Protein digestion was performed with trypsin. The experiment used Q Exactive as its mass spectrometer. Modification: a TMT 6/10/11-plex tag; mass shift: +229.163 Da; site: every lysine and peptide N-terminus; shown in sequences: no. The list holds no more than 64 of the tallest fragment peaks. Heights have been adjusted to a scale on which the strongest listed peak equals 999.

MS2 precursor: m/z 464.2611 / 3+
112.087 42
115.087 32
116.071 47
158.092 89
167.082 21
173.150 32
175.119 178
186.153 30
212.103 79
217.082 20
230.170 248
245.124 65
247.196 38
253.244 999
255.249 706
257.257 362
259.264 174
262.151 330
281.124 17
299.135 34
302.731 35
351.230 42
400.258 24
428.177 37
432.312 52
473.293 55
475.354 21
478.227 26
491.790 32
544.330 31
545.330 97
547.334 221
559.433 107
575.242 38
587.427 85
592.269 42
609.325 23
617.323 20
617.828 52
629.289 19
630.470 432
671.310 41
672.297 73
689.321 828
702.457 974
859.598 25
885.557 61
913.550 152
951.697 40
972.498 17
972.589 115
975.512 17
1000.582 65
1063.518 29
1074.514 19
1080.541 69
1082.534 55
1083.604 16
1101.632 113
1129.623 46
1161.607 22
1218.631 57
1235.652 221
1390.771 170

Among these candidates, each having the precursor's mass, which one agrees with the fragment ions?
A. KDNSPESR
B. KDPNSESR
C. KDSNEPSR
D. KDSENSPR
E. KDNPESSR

Answer: B
A count of matched b and y ions gives 7 for A, 11 for B, 6 for C, 4 for D and 8 for E.

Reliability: secure, 99%
Peak labels:
ion	m/z
b2	702.457
y6	689.321
y2	262.151
intact tag	230.170
y1	175.119
precursor	1390.771
b4	913.550
a5	972.589
a6	1101.632
a1	559.433
y1-NH3	158.092
b1	587.427
y6-NH3	672.297
b5	1000.582
y2-NH3	245.124
a4	885.557
b6	1129.623
y5	592.269
imm. R-NH3	112.087
y6-H2O	671.310
y5-NH3	575.242
internal PNSE	428.177
internal PNS	299.135
b5-H2O(2+)	491.790
y4	478.227
b3(2+)	400.258
internal PNS-H2O	281.124